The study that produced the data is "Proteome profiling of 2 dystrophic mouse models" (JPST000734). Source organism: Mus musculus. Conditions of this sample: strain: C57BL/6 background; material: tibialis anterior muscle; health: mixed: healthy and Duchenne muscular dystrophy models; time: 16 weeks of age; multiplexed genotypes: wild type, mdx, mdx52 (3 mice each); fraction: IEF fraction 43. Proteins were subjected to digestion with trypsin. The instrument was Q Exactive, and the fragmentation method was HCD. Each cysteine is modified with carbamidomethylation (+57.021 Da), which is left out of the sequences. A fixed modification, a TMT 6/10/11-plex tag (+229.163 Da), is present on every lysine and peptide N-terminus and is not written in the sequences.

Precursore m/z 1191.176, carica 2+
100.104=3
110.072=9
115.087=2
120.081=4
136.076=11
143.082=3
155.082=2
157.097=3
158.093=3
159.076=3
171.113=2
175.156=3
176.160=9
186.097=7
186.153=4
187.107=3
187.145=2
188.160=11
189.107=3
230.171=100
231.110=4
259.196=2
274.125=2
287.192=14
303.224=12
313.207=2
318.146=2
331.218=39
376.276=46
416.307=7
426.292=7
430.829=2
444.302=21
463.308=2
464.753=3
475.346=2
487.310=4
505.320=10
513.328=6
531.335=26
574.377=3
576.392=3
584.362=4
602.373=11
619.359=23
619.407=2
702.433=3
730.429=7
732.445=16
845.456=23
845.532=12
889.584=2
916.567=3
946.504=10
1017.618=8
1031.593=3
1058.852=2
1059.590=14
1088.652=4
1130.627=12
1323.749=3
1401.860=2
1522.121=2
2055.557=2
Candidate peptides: {"TISAQDTLAYATALLNEK": 0.99}
PTMs: only the fixed ones; Intensity explained: 78%; Cleavages seen: 17 of 17; Protein match: Ubiquitin carboxyl-terminal hydrolase 24 (Usp24, B1AY13); Position in protein: 2556-2573
Explained peaks: 230.171 = intact tag; 376.276 = y1; 331.218 = b1; 531.335 = b3; 845.456 = b6; 619.359 = y3; 444.302 = b2; 732.445 = y4; 1059.590 = b8; 303.224 = a1; 845.532 = y5; 1130.627 = b9; 602.373 = b4; 136.076 = immonium Y; 505.320 = y2; 946.504 = b7; 1017.618 = y7; 426.292 = b2-H2O; 416.307 = a2; 730.429 = b5; 513.328 = b3-H2O; 1088.652 = y8; 487.310 = y2-H2O; 584.362 = b4-H2O; 916.567 = y6; 1031.593 = a8; 574.377 = a4; 702.433 = a5; 159.076 = int. SA